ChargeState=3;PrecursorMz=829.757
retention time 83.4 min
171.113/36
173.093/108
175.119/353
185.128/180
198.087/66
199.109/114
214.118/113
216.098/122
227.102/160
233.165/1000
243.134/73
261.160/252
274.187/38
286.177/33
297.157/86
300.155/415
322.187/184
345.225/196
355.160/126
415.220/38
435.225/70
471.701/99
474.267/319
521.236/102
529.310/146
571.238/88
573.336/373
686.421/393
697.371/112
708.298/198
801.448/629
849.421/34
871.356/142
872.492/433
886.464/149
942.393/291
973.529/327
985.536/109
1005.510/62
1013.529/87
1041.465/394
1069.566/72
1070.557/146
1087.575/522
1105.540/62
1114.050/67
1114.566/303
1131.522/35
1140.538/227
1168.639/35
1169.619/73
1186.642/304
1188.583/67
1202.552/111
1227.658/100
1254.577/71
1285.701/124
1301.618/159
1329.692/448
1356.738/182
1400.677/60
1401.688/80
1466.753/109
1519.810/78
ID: LFPEQTDHYAVVNTADLVEAVR
P(correct): 99%
Mods: none | Chemical formula: C111H171N29O36 | Theoretical neutral mass: 2486.2442 Da | Explained intensity: 65% | Bond coverage: 15 of 21 | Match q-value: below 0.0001 | Measured neutral mass: 2486.249 Da
Ion assignments: internal-AV = 171.11; internal-TA = 173.09; y1+ = 175.12; internal-NT-H2O = 198.09; internal-PE-CO = 199.11; internal-VN = 214.12; internal-NT = 216.10; internal-PE = 227.10; a2+ = 233.17; b2+ = 261.16; y2+ = 274.19; y3+ = 345.23; internal-PEQ = 355.16; y4+ = 474.27; internal-PEQTD = 571.24; y5+ = 573.34; y6+ = 686.42; internal-PEQTDH = 708.30; y7+ = 801.45; y8+ = 872.49; y9+ = 973.53; y10-H2O+ = 1069.57; y10-NH3+ = 1070.56; y10+ = 1087.58; y20-NH3++ = 1105.54; y20++ = 1114.05; b9+ = 1131.52; y11-H2O+ = 1168.64; y11-NH3+ = 1169.62; y11+ = 1186.64; b10+ = 1202.55; y12+ = 1285.70; b11+ = 1301.62; y13+ = 1356.74; b12+ = 1400.68; b12+ M+1 = 1401.69; y14+ = 1519.81
Probably mixed in: IADYPFTTLHPNLGVVQQGDFR (3+, m/z 830.09): b2+ = 185.13; b3+ = 300.16; y2+ = 322.19; y7+ = 849.42; y9+ = 1005.51; y12+ = 1329.69; y13+ = 1466.75

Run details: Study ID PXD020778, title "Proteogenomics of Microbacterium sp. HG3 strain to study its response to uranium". Derived from Microbacterium sp. The sample: strain: HG3. For digestion, trypsin was used. Instrument of acquisition: Q Exactive HF.